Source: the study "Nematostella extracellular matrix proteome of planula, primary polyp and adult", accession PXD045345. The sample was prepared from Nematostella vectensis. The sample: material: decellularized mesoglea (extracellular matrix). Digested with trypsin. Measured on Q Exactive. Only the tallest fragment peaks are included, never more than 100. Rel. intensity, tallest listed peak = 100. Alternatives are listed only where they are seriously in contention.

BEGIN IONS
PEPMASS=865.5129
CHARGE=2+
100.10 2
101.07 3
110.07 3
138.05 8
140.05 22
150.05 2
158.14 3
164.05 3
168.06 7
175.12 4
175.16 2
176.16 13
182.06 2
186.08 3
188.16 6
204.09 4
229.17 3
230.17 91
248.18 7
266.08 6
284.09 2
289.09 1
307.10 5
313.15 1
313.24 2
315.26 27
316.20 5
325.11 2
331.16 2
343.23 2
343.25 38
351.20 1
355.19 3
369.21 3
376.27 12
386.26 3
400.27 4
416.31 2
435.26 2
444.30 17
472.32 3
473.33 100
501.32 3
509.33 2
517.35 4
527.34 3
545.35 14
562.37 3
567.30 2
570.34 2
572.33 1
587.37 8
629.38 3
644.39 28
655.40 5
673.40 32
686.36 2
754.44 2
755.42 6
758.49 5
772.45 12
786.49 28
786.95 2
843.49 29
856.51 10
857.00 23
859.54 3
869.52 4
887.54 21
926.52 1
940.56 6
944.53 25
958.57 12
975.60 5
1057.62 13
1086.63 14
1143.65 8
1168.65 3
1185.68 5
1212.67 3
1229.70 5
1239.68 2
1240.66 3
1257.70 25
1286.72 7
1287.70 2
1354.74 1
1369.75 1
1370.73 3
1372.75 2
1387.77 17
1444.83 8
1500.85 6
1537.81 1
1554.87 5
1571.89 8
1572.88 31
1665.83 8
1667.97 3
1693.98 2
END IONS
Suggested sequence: [TMT6plex]-ITTQLTAQGNPK[TMT6plex]
How sure: 0.99
Modified residues: a TMT 6/10/11-plex tag on the N-terminus and a TMT 6/10/11-plex tag on K12; Formula: C70[13C]8H134N18[15N]2O23; Explained intensity: 74%; Protein: Laminin subunit gamma-1 (NEMVEDRAFT_v1g119462, A7SIF3); Protein positions: 582-593; Species: Nematostella vectensis; Neutral mass: 1729.011 Da; Order not fixed by the main ion series: none
Ions assigned:
y1: 376.27
y2: 473.33
y3: 587.37
y4: 644.39
y5: 772.45
y6: 843.49
y7: 944.53
y8: 1057.62
y9: 1185.68
y10: 1286.72
y11: 1387.77
b1: 343.25
b2: 444.30
b3: 545.35
b4: 673.40
b5: 786.49
b6: 887.54
b7: 958.57
b8: 1086.63
b9: 1143.65
b10: 1257.70
b11: 1354.74
y3-NH3: 570.34
y5-NH3: 755.42
y7-H2O: 926.52
y9-NH3: 1168.65
y11-H2O: 1369.75
y11-NH3: 1370.73
b3-H2O: 527.34
b4-H2O: 655.40
b6-H2O: 869.52
b7-H2O: 940.56
b10-H2O: 1239.68
b10-NH3: 1240.66
a1: 315.26
a2: 416.31
a3: 517.35
a5: 758.49
a6: 859.54
a10: 1229.70
precursor-H2O 2+: 856.51
precursor-NH3 2+: 857.00
int(TTQ-H2O): 313.15
int(TTQ): 331.16
Imm-Q: 101.07
tag ion: 230.17